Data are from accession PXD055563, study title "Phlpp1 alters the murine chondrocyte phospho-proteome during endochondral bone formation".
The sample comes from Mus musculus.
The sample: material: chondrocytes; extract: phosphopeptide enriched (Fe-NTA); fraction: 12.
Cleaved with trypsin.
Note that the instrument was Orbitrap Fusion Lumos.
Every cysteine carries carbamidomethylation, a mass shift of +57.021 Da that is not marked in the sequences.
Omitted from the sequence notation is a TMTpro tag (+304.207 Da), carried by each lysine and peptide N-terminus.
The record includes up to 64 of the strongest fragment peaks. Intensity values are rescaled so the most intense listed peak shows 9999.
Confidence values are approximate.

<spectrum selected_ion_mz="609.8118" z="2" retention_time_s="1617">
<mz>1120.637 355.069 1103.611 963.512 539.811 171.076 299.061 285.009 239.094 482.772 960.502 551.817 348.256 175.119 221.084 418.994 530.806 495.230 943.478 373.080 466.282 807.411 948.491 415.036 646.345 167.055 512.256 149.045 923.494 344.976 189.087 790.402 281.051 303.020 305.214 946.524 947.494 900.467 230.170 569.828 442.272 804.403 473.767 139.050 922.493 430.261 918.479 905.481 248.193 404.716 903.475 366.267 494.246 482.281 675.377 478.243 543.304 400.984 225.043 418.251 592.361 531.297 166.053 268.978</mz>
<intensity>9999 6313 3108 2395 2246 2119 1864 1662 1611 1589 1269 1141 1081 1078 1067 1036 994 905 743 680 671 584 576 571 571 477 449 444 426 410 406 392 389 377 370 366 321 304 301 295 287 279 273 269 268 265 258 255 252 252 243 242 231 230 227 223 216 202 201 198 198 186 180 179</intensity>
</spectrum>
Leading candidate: SSLS[Phospho]RER (prob. 75%); else S[Phospho]SLSRER (prob. 10%)
From protein: Eukaryotic translation initiation factor 4 gamma 1 (Eif4g1, Q6NZJ6)
Taxon: Mus musculus
Precursor neutral mass: 1217.609 Da
Explained peaks for the leading candidate:
ion	m/z
y1	175.119
whole tag	305.214
b6-H3PO4++	473.767
b3	592.361
b6-H3PO4	946.524